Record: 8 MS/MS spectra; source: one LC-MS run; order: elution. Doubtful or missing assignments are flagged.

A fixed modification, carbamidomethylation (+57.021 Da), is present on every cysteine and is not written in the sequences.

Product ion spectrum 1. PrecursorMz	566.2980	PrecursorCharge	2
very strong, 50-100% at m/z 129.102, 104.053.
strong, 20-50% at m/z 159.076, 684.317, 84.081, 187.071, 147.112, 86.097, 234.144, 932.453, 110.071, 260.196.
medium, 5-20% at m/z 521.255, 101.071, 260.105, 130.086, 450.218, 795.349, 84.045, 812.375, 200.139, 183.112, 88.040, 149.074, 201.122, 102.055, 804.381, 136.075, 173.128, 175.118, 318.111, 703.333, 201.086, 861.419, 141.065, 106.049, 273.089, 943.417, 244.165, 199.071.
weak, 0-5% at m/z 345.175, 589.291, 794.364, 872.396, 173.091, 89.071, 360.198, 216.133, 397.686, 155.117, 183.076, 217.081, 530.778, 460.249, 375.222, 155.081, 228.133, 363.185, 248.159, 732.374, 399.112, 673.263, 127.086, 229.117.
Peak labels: Imm-E-H2O (84.045) | Imm-K-NH3 (84.081) | Imm-L/I (86.097) | Imm-D (88.040) | Imm-E (102.055) | y1-H2O+ (129.102) | y1-NH3+ (130.086) | y1+ (147.112) | b2-NH3+ (183.112) | b2+ (200.139) | y2+ (260.196) | y3+ (375.222) | y9++ (530.778) | y6+ (732.374) | y7+ (861.419) | b8+ (872.396) | y8+ (932.453)
Sequence: AKAEDELDLK
Posterior probability: 99%
Runners-up: nothing close
Modifications: none | Calculated monoisotopic mass: 1130.5819 Da | Order not shown by the fragments: D5-L7
Further peaks fit a co-eluting peptide: DAMQYASESK (2+, m/z 565.24): b2+ (187.071) | y2+ (234.144) | b3+ (318.111) | y3+ (363.185) | y4+ (450.218) | y5+ (521.255) | y6+ (684.317) | y7+ (812.375) | y8+ (943.417)

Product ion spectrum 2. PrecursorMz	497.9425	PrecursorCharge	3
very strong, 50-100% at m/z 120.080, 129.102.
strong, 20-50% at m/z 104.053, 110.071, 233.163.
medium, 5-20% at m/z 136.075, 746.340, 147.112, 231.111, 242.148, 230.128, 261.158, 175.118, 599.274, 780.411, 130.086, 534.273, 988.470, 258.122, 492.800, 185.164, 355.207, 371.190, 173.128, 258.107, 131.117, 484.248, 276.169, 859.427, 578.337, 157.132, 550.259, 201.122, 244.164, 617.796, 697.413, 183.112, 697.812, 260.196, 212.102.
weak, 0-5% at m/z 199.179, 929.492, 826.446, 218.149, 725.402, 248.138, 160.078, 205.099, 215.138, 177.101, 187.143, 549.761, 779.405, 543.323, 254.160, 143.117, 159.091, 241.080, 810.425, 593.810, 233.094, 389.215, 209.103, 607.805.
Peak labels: Imm-M (104.053) | Imm-F (120.080) | a2+ (248.138) | b2-H2O+ (258.122) | y2+ (260.196) | y4++ (261.158) | internal TPR (355.207) | y8++ (492.800) | b9-H2O++ (534.273) | y9++ (543.323) | internal PRPLN (578.337) | b10-H2O++ (607.805)
Sequence: QFMTPRPLNFKL
Posterior probability: 90%
Runners-up: nothing close
Modifications: none | Calculated monoisotopic mass: 1490.8068 Da | Order not shown by the fragments: Q1-M3, P5-L8, N9-F10, K11-L12

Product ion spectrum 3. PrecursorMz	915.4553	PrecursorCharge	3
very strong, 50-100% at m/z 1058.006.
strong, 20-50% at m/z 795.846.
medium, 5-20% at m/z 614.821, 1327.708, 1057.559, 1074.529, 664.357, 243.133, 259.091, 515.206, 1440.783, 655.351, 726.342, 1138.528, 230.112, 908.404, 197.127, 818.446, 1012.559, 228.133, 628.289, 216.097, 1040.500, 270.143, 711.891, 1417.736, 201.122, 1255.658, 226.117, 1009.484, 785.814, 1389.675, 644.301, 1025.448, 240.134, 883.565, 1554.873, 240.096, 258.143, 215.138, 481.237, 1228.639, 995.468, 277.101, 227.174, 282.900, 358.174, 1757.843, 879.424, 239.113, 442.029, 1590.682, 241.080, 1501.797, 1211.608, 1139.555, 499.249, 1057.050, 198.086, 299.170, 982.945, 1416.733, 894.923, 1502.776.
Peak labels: b2-H2O+ (197.127) | b2+ (215.138) | internal PPY (358.174) | b5-H2O+ (499.249) | y5+ (726.342) | y16++ (879.424) | y18++ (1009.484) | y19++ (1058.006) | y16+ (1757.843)
Sequence: ITQSSLPPYPSGSPIHALGDWETYK
Posterior probability: 90%
Runners-up: nothing close
Modifications: none | Calculated monoisotopic mass: 2743.3493 Da | Order not shown by the fragments: I1-T2, Q3-L6, P8-Y9, P10-D20, W21-K25

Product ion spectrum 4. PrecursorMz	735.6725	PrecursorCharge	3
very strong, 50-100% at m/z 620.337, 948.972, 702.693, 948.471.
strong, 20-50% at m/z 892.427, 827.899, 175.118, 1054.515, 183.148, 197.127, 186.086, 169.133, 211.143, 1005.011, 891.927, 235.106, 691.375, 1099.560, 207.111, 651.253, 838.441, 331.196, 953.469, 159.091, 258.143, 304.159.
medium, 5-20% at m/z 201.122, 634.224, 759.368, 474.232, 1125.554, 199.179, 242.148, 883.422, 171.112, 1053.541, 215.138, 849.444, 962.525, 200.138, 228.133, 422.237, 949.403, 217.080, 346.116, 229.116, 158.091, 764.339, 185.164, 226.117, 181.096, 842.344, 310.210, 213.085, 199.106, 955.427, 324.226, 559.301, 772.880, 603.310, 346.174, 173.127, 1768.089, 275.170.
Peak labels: a2+ (207.111) | b2+ (235.106) | internal AIG (242.148) | y2-NH3+ (258.143) | y2+ (275.170) | internal ACN (346.116) | internal PTF (346.174) | y3+ (422.237) | internal PTFQ (474.232) | y5-NH3+ (603.310) | y5+ (620.337) | b6-NH3+ (634.224) | b6+ (651.253) | y6+ (691.375) | b7+ (764.339) | y7+ (838.441) | y8+ (953.469) | y9+ (1054.515) | y10+ (1125.554)
Sequence: YAACNAIGQMATDFAPTFQK
Posterior probability: 99%
Runners-up: nothing close
Modifications: only the fixed ones | Calculated monoisotopic mass: 2204.0031 Da | Order not shown by the fragments: Y1-A2, A3-A6, G8-M10, P16-T17, Q19-K20

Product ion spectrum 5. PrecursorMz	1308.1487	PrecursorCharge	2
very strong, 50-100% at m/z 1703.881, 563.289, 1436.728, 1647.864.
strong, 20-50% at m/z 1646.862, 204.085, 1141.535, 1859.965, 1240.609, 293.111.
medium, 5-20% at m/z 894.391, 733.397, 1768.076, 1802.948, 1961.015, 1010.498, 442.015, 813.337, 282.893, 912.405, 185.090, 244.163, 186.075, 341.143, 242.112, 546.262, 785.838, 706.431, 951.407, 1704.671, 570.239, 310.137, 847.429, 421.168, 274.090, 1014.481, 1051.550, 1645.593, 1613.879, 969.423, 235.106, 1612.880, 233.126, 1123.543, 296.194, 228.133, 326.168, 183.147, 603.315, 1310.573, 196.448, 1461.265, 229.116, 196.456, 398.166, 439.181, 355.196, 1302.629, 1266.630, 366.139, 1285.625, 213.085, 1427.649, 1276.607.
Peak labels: b2+ (235.106) | internal YE (293.111) | internal PVV (296.194) | b3+ (398.166) | internal YEQ (421.168) | y4-NH3+ (546.262) | y4+ (563.289) | y6+ (733.397) | b7+ (813.337) | y7+ (847.429) | b8-H2O+ (894.391) | b8+ (912.405) | b9-H2O+ (951.407) | b9+ (969.423) | y8+ (1010.498) | y9+ (1141.535) | y10+ (1240.609) | b12+ (1276.607) | y12+ (1436.728) | y14+ (1646.862) | y14+ iso1 (1647.864) | y15+ (1703.881) | y16+ (1802.948) | y17+ (1859.965) | y18+ (1961.015)
Sequence: AYYEQTGVGPLPVVMYNGIPYQR
Posterior probability: 99%
Runners-up: nothing close
Modifications: none | Calculated monoisotopic mass: 2614.2890 Da | Order not shown by the fragments: A1-Y2, E4-Q5, P10-L11, G18-I19, P20-R23

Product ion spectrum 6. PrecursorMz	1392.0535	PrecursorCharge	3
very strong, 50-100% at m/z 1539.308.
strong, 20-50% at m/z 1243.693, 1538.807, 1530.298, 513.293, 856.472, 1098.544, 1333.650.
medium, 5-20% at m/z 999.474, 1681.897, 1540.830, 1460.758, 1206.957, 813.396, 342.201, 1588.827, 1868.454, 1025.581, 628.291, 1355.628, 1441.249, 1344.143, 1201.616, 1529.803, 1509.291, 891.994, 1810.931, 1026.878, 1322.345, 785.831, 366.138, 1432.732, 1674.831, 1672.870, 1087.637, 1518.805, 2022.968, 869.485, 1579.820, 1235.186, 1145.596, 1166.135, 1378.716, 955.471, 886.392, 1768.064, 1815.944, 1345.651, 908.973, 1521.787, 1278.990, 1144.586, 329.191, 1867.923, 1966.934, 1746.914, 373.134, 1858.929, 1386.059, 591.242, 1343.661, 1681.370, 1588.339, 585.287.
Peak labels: y3+ (329.191) | b3+ (342.201) | internal DQE (373.134) | y10++ (513.293) | internal PYSQD (591.242) | b7+ (813.396) | y17++ (891.994) | b8+ (999.474) | y10+ (1025.581) | b9+ (1098.544) | y23-NH3++ (1235.186) | y23++ (1243.693) | parent-H2O+++ (1386.059) | y28-H2O++ (1529.803) | y28-NH3++ (1530.298) | y28++ (1538.807) | y28++ iso1 (1539.308) | y29-NH3++ (1579.820) | y29++ (1588.339) | y29++ iso1 (1588.827) | y30-NH3++ (1672.870) | y30++ (1681.370) | y33-NH3++ (1858.929)
Sequence: LVEVDQEWVPYSQDASLYLRPTFIGIEPSLGVSRPGR
Posterior probability: 60%
Runners-up: something else, probability 40%

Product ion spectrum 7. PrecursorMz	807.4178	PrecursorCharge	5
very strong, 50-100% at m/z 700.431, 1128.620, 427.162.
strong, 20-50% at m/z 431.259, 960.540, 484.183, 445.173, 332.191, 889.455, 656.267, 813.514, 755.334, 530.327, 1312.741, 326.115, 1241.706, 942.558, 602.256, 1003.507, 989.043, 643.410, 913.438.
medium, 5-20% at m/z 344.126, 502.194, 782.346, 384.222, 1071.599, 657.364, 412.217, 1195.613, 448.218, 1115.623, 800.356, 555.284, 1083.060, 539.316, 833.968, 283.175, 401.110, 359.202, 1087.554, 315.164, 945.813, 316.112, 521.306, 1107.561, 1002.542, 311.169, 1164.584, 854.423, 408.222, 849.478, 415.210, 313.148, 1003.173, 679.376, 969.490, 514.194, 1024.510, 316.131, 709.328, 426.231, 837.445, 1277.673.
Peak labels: b3-NH3+ (401.110) | y3+ (415.210) | b4-NH3+ (514.194) | b5+ (602.256) | b7-H2O+ (782.346) | b7+ (800.356) | y7+ (889.455) | b8+ (913.438) | y24+++ (945.813) | y25+++ (969.490) | y8+ (1002.542) | y26+++ (1003.173) | y26+++ iso1 (1003.507) | y18++ (1083.060) | y9+ (1115.623) | y20++ (1195.613)
Sequence: QCELAPTLLTAMEGKPQPQQDSLMHLLIPTLYHMK
Posterior probability: 90%
Runners-up: nothing close
Modifications: only the fixed ones | Calculated monoisotopic mass: 4032.0345 Da | Order not shown by the fragments: Q1-A5, P6-T7, M12-K15, P16-Q17, P18-L26, P29-Y32, H33-K35

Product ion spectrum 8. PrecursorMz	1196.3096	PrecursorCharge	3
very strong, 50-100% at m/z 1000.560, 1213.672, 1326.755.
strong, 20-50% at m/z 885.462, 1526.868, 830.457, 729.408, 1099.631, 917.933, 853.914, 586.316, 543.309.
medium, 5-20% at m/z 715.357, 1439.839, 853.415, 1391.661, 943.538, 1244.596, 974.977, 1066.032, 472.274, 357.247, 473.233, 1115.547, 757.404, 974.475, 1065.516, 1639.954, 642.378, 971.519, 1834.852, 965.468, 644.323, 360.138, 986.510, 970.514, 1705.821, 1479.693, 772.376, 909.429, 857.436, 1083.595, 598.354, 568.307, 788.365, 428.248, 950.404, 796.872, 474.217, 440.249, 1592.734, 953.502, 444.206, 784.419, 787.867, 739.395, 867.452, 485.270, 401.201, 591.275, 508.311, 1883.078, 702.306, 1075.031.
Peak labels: y3+ (357.247) | internal TEE (360.138) | internal EGIT (401.201) | internal EGKI (428.248) | internal SNLE (444.206) | y4+ (472.274) | b5+ (473.233) | y5+ (543.309) | b6-H2O+ (568.307) | b6+ (586.316) | y6+ (642.378) | b7+ (715.357) | y7+ (729.408) | b8+ (772.376) | b15-H2O++ (787.867) | b15-NH3++ (788.365) | b15++ (796.872) | y8+ (830.457) | b16++ (853.415) | b16++ iso1 (853.914) | b9-H2O+ (867.452) | b9+ (885.462) | b17++ (917.933) | y9+ (943.538) | b18-H2O++ (965.468) | b18++ (974.475) | b18++ iso1 (974.977) | b10+ (986.510) | y10+ (1000.560) | y11+ (1099.631) | b11+ (1115.547) | y12+ (1213.672) | b12+ (1244.596) | y13+ (1326.755) | b13+ (1391.661) | y14+ (1439.839) | y15+ (1526.868) | b15+ (1592.734) | y16+ (1639.954) | b16+ (1705.821) | b17+ (1834.852)
Sequence: TGEGKIEGITEEFSNLELLSLINVGLTSVADIPK
Posterior probability: 99%
Runners-up: nothing close
Modifications: none | Calculated monoisotopic mass: 3585.9029 Da | Order not shown by the fragments: T1-K5, S14-N15, I32-K34

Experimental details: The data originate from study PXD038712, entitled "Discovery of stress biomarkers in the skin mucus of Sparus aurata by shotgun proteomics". Species of origin: Sparus aurata. The peptides come from proteins digested with trypsin. Instrument: Q Exactive.